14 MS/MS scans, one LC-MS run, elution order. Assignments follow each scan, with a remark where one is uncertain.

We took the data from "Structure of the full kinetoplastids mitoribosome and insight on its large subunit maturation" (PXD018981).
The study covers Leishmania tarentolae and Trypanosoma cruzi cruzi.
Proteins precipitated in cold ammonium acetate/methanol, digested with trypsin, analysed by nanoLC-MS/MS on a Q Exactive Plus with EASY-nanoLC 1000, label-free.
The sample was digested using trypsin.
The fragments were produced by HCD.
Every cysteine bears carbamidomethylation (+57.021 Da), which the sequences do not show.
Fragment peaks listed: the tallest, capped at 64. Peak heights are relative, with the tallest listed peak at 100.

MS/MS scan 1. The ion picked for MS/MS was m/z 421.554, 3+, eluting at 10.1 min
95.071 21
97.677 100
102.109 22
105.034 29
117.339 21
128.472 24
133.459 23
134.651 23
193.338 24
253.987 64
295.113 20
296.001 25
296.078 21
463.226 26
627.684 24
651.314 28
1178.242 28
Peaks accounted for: 463.226 y4+, 651.314 y6+
Possible identities:
* KGQQVATSSNSR, tentative

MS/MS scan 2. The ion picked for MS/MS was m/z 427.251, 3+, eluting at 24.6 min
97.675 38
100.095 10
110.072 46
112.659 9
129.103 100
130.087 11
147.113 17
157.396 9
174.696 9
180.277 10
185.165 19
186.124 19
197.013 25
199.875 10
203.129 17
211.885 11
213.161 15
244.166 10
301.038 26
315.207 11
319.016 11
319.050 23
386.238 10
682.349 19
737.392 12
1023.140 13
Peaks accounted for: 110.072 imm(H), 129.103 y1-H2O+, 130.087 y1-NH3+, 147.113 y1+, 244.166 y2+, 315.207 y3+, 386.238 b4+, 682.349 y6+
Possible identities:
* TGKVIVTHEAPK, fairly confident
Modifications: none
Bonds covered: 5 of 11
Source protein: 3-methyl-2-oxobutanoate dehydrogenase (2-methylpropanoyl-transferring) (LtaPh_3501600, A0A640KSL7)
Organism: Leishmania tarentolae
Order taken from the database: T1-V4, I5-V6, T7-E9

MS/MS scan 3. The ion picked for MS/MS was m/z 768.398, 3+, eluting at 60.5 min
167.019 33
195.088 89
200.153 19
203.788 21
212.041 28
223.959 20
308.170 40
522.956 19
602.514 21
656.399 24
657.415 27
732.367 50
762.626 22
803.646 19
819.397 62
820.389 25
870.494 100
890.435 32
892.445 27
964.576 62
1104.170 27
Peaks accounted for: no assignments
Possible identities: not identified

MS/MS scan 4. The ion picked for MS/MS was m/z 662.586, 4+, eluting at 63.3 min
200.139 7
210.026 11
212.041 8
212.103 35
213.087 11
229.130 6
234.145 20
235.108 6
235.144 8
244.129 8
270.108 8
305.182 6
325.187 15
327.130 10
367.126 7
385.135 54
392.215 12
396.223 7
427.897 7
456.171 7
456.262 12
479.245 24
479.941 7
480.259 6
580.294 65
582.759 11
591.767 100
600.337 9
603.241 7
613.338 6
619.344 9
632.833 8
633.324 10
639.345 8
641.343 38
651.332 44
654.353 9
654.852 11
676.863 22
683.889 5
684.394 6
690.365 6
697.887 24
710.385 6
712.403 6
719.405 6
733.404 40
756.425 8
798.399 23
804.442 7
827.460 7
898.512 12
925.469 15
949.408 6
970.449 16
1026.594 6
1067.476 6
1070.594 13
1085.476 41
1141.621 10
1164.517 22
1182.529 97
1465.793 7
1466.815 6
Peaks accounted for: 619.344 y10++, 676.863 y11++, 798.399 y13++
Possible identities:
* FELTYRLEENDVLMAVYERTR, doubtful

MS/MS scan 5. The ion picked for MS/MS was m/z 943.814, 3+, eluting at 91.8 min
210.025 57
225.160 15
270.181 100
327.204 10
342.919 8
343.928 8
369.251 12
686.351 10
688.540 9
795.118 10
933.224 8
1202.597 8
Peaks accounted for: 270.181 b3+, 369.251 b4+, 1202.597 y23++
Possible identities:
* GVLVGSGGEAGDRVPLSSDVDETTREVK, tentative

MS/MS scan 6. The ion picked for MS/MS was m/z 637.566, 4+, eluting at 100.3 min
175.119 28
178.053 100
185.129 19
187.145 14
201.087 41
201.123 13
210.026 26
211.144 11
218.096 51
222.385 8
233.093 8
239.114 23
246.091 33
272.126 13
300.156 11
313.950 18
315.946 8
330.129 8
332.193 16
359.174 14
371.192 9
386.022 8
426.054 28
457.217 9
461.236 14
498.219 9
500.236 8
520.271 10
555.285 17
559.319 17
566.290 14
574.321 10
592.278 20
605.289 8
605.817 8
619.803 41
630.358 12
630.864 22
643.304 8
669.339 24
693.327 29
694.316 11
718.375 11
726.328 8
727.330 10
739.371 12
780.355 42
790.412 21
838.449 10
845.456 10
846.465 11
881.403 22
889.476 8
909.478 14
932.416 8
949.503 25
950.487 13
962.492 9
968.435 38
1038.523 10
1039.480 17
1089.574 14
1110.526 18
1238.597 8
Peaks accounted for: no assignments
Possible identities: unidentified

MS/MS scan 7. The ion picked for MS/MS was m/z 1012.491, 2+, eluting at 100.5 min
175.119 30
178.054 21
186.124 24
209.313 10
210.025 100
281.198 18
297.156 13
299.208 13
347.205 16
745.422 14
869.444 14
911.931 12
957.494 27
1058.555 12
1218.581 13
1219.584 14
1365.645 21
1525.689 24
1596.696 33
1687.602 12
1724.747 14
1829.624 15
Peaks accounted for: no assignments
Possible identities: not identified

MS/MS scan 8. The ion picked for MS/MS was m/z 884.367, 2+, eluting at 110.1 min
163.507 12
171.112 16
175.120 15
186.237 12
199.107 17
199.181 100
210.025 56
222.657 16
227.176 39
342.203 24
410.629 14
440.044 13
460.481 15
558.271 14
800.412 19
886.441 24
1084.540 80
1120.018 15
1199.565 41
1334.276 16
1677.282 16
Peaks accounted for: no assignments
Possible identities: none found

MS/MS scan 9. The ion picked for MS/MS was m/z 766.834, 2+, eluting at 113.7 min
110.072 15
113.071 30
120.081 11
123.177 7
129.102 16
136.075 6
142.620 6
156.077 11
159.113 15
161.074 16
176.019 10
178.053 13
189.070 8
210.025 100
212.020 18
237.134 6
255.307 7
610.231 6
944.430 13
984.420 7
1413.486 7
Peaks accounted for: 110.072 imm(H), 984.420 y8+
Possible identities:
* MTQSTDNPNTHMR, tentative

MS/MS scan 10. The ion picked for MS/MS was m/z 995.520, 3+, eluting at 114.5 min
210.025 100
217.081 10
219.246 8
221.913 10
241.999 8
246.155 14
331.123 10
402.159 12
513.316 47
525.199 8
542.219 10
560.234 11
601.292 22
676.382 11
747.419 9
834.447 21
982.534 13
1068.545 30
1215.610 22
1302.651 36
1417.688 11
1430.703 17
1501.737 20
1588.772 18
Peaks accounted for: no assignments
Possible identities: unknown
A peptide near this m/z would explain some peaks: TDNASAQSFSFSAYPAVAR [z=2] - 217.081 b2+, 246.155 y2+, 331.123 b3+, 402.159 b4+, 513.316 y5+, 560.234 b6+, 676.382 y6+, 747.419 y7+, 834.447 y8+, 1068.545 y10+, 1215.610 y11+, 1302.651 y12+, 1430.703 y13+, 1501.737 y14+, 1588.772 y15+

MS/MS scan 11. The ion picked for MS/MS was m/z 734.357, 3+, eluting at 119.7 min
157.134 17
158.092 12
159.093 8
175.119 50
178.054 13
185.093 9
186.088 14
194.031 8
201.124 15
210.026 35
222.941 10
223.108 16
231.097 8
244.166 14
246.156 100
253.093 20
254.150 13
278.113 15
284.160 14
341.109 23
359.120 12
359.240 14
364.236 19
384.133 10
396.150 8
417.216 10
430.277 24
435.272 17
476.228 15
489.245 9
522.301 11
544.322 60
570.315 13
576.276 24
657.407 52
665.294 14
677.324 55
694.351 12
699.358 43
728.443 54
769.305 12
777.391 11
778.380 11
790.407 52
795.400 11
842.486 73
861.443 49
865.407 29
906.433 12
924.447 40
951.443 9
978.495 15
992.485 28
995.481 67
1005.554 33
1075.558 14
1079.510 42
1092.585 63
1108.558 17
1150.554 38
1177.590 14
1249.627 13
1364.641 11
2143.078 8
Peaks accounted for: no assignments
Possible identities: no reliable match
A peptide near this m/z would explain some peaks: LLHASGDTEALSYNALNAIAR [z=3] - 175.119 y1+, 246.156 y2+, 359.240 y3+, 364.236 b3+, 430.277 y4+, 435.272 b4+, 522.301 b5+, 544.322 y5+, 657.407 y6+, 694.351 b7+, 728.443 y7+, 795.400 b8+, 842.486 y8+, 924.447 b9+, 995.481 b10+, 1005.554 y9+, 1092.585 y10+, 1108.558 b11+

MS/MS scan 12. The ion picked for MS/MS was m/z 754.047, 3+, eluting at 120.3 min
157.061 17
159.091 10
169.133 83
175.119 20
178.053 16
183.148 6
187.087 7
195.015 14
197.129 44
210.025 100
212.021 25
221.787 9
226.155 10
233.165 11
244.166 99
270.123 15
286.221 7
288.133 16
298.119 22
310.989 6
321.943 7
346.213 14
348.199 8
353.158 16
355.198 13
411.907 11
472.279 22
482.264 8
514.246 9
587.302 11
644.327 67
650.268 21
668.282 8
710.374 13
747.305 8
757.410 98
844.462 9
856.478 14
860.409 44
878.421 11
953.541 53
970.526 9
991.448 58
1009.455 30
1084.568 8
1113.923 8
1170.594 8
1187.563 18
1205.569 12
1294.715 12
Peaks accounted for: no assignments
Possible identities: not identified

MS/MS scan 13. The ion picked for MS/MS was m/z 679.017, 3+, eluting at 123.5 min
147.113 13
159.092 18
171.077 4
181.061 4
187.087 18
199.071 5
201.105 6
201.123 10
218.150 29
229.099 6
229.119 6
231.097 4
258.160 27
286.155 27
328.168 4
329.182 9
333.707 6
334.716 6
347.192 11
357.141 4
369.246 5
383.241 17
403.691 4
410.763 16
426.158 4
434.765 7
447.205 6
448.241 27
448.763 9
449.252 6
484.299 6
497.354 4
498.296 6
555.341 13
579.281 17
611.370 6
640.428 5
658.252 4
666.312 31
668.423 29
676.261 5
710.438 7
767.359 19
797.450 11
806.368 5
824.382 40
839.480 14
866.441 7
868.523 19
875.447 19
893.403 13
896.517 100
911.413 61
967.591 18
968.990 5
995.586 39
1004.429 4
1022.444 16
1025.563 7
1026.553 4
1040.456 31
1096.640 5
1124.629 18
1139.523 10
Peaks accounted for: no assignments
Possible identities: unidentified

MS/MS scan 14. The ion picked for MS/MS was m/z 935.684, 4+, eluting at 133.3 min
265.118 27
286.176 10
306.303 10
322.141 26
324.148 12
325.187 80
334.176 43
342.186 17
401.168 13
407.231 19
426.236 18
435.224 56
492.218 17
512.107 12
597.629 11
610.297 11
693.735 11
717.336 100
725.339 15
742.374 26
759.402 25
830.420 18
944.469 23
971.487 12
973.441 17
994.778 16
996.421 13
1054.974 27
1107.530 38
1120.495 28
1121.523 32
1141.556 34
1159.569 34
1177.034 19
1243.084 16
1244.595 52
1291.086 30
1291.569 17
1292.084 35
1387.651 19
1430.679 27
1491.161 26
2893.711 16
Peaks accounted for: no assignments
Possible identities: none found